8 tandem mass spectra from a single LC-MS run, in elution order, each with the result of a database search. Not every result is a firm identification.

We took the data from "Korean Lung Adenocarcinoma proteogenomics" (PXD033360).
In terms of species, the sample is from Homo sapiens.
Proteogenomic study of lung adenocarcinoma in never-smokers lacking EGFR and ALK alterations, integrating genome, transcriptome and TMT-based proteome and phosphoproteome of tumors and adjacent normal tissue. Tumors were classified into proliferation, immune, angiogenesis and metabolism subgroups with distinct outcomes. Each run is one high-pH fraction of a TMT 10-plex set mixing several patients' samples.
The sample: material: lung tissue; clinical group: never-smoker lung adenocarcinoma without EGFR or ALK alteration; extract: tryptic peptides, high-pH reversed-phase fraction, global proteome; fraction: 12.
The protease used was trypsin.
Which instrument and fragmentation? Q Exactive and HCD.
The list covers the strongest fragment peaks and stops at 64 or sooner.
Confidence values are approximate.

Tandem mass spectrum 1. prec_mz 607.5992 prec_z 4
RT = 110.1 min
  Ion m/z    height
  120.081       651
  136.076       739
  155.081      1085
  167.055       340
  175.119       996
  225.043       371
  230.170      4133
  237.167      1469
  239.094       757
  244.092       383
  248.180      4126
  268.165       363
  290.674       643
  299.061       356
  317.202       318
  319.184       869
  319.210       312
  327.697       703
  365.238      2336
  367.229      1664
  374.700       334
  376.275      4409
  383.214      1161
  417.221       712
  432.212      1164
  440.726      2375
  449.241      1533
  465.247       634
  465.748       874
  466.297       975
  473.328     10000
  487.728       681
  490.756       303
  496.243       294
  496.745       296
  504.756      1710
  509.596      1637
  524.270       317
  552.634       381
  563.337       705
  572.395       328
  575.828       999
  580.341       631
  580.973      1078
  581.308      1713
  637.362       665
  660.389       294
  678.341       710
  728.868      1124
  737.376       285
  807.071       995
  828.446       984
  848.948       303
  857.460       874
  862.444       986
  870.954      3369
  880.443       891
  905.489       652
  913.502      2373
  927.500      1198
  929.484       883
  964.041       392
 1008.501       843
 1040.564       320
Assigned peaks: 376.275 = y1 +K(tmt), 473.328 = y2 +P, 237.167 = y2(2+), 572.395 = y3 +V, 929.484 = b6, 465.247 = b6(2+), 737.376 = b11(2+), 524.270 = b12(3+) +P, 870.954 = b14(2+) +IG, 580.973 = b14(3+), 927.500 = b15(2+) +L, 678.341 = b10-NH3(2+), 728.868 = b11-NH3(2+), 862.444 = b14-NH3(2+), 268.165 = int PIG, 230.170 = tag ion, 465.748 = b6(2+) iso1, 581.308 = b14(3+) iso1
Leading candidate: (tmt)-RLEGEDSARETPIGLVPK(tmt) selected as M+2
Confidence in the match: 0.70
Alternative assignments: nothing close

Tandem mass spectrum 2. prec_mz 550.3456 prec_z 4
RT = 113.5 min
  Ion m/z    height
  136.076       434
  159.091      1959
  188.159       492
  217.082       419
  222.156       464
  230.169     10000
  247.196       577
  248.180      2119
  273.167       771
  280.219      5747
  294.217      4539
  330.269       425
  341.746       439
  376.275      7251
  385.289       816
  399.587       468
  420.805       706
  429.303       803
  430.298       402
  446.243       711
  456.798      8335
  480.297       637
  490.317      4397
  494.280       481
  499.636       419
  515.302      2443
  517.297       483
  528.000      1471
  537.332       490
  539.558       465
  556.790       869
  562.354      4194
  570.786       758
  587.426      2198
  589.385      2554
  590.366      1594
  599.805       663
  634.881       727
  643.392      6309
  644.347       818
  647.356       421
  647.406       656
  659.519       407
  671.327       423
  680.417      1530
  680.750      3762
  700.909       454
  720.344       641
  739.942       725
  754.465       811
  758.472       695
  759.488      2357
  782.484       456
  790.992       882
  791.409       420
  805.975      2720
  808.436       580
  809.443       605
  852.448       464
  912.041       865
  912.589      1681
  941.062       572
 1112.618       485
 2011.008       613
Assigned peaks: 376.275 = y1 +K(tmt), 490.317 = y2 +N, 589.385 = y3 +V, 759.488 = y5 +GI, 643.392 = y9(2+), 700.909 = y10(2+) +D, 805.975 = y12(2+) +PI, 587.426 = b1 +(tmt)-K(tmt), 294.217 = b1(2+), 912.589 = b4 +PID, 456.798 = b4(2+), 399.587 = b6(3+) +QR, 480.297 = b8(3+) +LE, 634.881 = y9-NH3(2+), 590.366 = b6-NH3(2+), 739.942 = b9-NH3(2+), 230.169 = tag ion
Leading candidate: (tmt)-K(tmt)PIDQRLEGIVNK(tmt) selected as M+1
Confidence in the match: 0.99
Alternative assignments: nothing close
Explained intensity: 55% | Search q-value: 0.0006 | Protein: 26S proteasome non-ATPase regulatory subunit 1 (PSMD1, Q99460) | Position in protein: 124-136

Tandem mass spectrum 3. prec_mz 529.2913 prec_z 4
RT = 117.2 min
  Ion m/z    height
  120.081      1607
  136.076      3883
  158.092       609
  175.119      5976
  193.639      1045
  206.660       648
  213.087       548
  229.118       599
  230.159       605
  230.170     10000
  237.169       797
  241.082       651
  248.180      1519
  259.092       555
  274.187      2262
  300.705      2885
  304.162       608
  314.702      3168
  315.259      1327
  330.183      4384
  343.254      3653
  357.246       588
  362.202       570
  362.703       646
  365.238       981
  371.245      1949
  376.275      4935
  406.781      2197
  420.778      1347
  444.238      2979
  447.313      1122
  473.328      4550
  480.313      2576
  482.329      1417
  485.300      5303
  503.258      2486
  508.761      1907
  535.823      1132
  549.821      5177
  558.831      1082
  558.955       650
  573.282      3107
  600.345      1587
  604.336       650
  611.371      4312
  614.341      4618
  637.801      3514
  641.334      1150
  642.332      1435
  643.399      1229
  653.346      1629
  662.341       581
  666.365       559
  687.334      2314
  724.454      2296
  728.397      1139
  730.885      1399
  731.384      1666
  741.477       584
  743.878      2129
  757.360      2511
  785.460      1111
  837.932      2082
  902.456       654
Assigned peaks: 175.119 = y1 +R, 304.162 = y2 +E, 503.258 = y4 +AQ, 330.183 = y5(2+) +R, 444.238 = y7(2+) +LD, 508.761 = y8(2+) +E, 573.282 = y9(2+) +E, 637.801 = y10(2+) +E, 687.334 = y11(2+) +V, 743.878 = y12(2+) +L, 193.639 = b1(2+) +(tmt)-R, 314.702 = b3(2+) +IQ(deam), 741.477 = b4 +L, 371.245 = b4(2+), 420.778 = b5(2+) +V, 485.300 = b6(2+) +E, 549.821 = b7(2+) +E, 614.341 = b8(2+) +E, 728.397 = b10(2+) +LD, 604.336 = b13(3+) +RAQ, 158.092 = y1-NH3, 642.332 = y5-NH3, 757.360 = y6-NH3, 482.329 = b2-NH3, 611.371 = b3-NH3, 724.454 = b4-NH3, 229.118 = int VE, 241.082 = int EE-H2O, 259.092 = int EE, 230.170 = tag ion
Leading candidate: (tmt)-RIQ(deam)LVEEELDRAQER
Confidence in the match: 0.95
Alternative assignments: nothing close
Error: +1.4 ppm | Explained intensity: 59% | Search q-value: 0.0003

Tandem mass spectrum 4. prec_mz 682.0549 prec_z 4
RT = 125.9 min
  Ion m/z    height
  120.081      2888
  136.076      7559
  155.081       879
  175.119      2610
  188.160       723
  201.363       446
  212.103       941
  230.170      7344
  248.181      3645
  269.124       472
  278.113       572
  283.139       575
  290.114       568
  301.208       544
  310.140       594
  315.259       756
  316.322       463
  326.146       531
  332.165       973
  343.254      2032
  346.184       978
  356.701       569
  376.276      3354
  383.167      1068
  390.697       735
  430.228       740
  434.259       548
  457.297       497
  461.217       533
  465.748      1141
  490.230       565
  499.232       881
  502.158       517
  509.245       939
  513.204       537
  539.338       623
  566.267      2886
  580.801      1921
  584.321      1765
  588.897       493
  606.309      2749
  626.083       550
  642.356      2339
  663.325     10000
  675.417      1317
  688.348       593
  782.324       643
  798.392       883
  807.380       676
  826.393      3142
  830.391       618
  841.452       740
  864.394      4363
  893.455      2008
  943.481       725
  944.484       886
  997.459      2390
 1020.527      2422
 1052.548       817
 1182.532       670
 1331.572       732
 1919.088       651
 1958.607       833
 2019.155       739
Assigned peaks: 175.119 = y1 +R, 346.184 = y4 +GGG, 509.245 = y5 +Y, 566.267 = y6 +G, 332.165 = y7(2+) +P, 807.380 = y9 +GS, 864.394 = y10 +G, 1182.532 = y13 +GNF, 434.259 = b2 +(tmt)-GF, 606.309 = b4 +GD, 663.325 = b5 +G, 826.393 = b6 +Y, 997.459 = b8 +NG, 1331.572 = b12, 155.081 = int GP, 212.103 = int GGP, 269.124 = int GGGP, 278.113 = int YN, 383.167 = int PGGGN, 120.081 = immonium F, 136.076 = immonium Y, 230.170 = tag ion
Leading candidate: (tmt)-GFGDGYNGYGGGPGGGNFGGSPGYGGGR selected as M+1
Confidence in the match: 0.95
Alternative assignments: nothing close
Explained intensity: 57% | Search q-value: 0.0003 | Protein: Heterogeneous nuclear ribonucleoproteins A2/B1 (HNRNPA2B1, P22626) | Position in protein: 239-266

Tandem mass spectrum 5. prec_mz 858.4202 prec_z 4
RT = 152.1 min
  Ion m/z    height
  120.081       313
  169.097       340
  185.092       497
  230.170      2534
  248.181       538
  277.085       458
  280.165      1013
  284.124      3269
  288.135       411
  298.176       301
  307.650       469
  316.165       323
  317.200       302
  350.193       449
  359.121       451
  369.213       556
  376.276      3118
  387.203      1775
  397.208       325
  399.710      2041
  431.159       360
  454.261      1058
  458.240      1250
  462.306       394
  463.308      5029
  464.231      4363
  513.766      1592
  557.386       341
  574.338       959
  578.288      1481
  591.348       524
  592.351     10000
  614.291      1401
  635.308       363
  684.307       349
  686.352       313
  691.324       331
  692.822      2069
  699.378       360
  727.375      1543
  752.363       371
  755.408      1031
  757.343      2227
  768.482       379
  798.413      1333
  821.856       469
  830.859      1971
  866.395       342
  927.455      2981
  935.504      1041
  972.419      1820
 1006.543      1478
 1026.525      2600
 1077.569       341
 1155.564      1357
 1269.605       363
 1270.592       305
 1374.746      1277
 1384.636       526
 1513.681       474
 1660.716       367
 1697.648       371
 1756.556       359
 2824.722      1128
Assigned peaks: 376.276 = y1 +K(tmt), 463.308 = y2 +S, 592.351 = y3 +E, 935.504 = y6 +D(-h2o)FV, 1006.543 = y7 +A, 1077.569 = y8 +A, 1374.746 = y11 +PSL, 317.200 = b1 +(tmt)-S, 454.261 = b2 +H, 614.291 = b3 +C(cam), 307.650 = b3(2+), 727.375 = b4 +I, 798.413 = b5 +A, 399.710 = b5(2+), 927.455 = b6 +E, 464.231 = b6(2+), 1026.525 = b7 +V, 513.766 = b7(2+), 1155.564 = b8 +E, 578.288 = b8(2+), 1269.605 = b9 +N, 635.308 = b9(2+), 1384.636 = b10 +D, 692.822 = b10(2+), 1513.681 = b11 +E, 757.343 = b11(2+), 1660.716 = b12 +M(ox), 830.859 = b12(2+), 972.419 = b15(2+) +PAD, 574.338 = y3-H2O, 684.307 = b10-NH3(2+), 821.856 = b12-H2O(2+), 699.378 = a4, 169.097 = int PA, 185.092 = int PS, 277.085 = int EM(ox), 280.165 = int LPS-H2O, 284.124 = int PAD, 298.176 = int LPS, 359.121 = int END, 369.213 = int PSLA, 397.208 = int PADL, 431.159 = int M(ox)PAD, 120.081 = immonium F, 230.170 = tag ion
Leading candidate: (tmt)-SHC(cam)IAEVENDEM(ox)PADLPSLAAD(-h2o)FVESK(tmt)
Confidence in the match: 0.85
Alternative assignments: nothing close
Error: +1.2 ppm | Explained intensity: 86% | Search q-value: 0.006 | Protein: Albumin (ALB, P02768) | Position in protein: 311-337

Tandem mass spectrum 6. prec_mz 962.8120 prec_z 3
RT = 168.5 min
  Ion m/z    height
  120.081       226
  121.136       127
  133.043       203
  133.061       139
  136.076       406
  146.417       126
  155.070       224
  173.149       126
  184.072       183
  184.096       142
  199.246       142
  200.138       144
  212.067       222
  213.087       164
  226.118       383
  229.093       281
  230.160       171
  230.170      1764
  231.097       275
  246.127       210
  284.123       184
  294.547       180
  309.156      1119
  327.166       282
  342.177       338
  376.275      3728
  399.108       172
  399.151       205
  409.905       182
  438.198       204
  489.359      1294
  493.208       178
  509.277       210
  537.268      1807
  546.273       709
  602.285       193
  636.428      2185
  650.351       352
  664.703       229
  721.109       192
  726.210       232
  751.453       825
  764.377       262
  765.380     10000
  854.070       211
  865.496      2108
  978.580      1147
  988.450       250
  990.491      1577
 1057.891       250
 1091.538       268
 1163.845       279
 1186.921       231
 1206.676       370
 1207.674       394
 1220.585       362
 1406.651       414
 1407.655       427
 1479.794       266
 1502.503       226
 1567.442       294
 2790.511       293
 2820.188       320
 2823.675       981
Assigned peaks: 376.275 = y1 +K(tmt), 489.359 = y2 +L, 636.428 = y3 +F, 751.453 = y4 +D, 865.496 = y5 +N, 978.580 = y6 +I, 1206.676 = y8 +NN, 1479.794 = y10 +C(cam)I, 537.268 = b2 +(tmt)-FC(cam), 650.351 = b3 +L, 765.380 = b4 +D, 990.491 = b6 +PQ, 1091.538 = b7 +T, 1220.585 = b8 +E, 1406.651 = b10 +AD, 509.277 = a2, 213.087 = int DP, 226.118 = int PQ, 229.093 = int NN, 231.097 = int TE, 309.156 = int PQT-H2O, 327.166 = int PQT, 342.177 = int INN, 120.081 = immonium F, 133.043 = immonium C(cam), 230.170 = tag ion, 1207.674 = y8 iso1, 1407.655 = b10 iso1
Leading candidate: (tmt)-FC(cam)LDPQTEADC(cam)INNINDFLK(tmt) selected as M+1
Confidence in the match: 0.99
Alternative assignments: nothing close
Explained intensity: 79% | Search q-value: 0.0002 | Protein: Rho guanine nucleotide exchange factor 6 (ARHGEF6, Q15052) | Position in protein: 56-75

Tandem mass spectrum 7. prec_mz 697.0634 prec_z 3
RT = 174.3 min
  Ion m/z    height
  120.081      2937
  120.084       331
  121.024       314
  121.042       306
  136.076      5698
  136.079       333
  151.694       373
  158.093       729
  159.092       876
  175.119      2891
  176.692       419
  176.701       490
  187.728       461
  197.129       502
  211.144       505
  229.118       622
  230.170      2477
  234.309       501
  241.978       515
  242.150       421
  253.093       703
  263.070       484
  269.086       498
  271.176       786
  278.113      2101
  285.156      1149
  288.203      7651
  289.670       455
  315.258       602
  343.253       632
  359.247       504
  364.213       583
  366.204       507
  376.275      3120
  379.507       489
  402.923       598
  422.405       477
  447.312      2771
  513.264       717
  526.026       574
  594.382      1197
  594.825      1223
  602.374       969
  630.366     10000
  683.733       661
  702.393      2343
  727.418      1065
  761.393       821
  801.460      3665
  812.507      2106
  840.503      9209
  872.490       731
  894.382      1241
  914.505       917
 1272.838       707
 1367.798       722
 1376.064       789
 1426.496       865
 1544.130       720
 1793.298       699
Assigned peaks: 175.119 = y1 +R, 288.203 = y2 +L, 702.393 = y5 +WLD, 801.460 = y6 +V, 343.253 = b1 +(tmt)-I, 630.366 = b4 +TGE, 727.418 = b5 +P, 840.503 = b6 +L, 158.093 = y1-NH3, 271.176 = y2-NH3, 315.258 = a1, 602.374 = a4, 812.507 = a6, 211.144 = int PL, 229.118 = int LD, 278.113 = int YN, 285.156 = int NAV, 136.076 = immonium Y, 159.092 = immonium W, 230.170 = tag ion
Leading candidate: (tmt)-ITGEPLYNAVVWLDLR selected as M+1
Confidence in the match: 0.90
Alternative assignments: (tmt)-LTGEPLYNAVVWLDLR selected as M+1, probability 0.10
The sequence fits with Ile and with Leu.
Explained intensity: 64%

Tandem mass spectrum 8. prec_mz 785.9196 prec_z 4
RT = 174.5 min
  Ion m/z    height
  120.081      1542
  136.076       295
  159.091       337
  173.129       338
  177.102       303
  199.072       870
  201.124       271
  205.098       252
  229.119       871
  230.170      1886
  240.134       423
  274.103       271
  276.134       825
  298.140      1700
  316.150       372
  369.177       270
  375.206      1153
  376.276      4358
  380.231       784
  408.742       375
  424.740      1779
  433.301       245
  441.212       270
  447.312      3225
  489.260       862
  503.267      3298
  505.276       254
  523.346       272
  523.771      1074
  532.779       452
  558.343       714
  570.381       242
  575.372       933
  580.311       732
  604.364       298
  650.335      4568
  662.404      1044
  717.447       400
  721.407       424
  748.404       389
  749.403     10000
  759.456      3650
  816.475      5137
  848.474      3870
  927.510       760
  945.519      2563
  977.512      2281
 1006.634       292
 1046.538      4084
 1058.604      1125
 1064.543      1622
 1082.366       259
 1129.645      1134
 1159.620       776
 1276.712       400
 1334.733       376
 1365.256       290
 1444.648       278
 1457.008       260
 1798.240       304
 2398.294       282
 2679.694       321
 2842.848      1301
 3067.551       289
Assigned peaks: 376.276 = y1 +K(tmt), 447.312 = y2 +A, 575.372 = y3 +Q, 662.404 = y4 +S, 759.456 = y5 +P, 380.231 = y5(2+), 816.475 = y6 +G, 408.742 = y6(2+), 945.519 = y7 +E, 1058.604 = y8 +I, 1129.645 = y9 +A, 1276.712 = y10 +F, 503.267 = b3 +(tmt)-SAD, 650.335 = b4 +F, 749.403 = b5 +V, 848.474 = b6 +V, 977.512 = b7 +E, 1064.543 = b8 +S, 558.343 = y3-NH3, 927.510 = y7-H2O, 1046.538 = b8-H2O, 1159.620 = b9-H2O, 721.407 = a5, 173.129 = int SI-CO, 177.102 = int GF-CO, 201.124 = int SI, 205.098 = int GF, 229.119 = int VE, 274.103 = int GSE, 276.134 = int GFA, 298.140 = int VES-H2O, 316.150 = int VES, 120.081 = immonium F, 230.170 = tag ion
Leading candidate: (tmt)-SADFVVESIGSEVGSLGFAIEGPSQAK(tmt) selected as M+1
Confidence in the match: 0.99
Alternative assignments: nothing close
Explained intensity: 82% | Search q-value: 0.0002 | Protein: Filamin-B (FLNB, O75369) | Position in protein: 567-593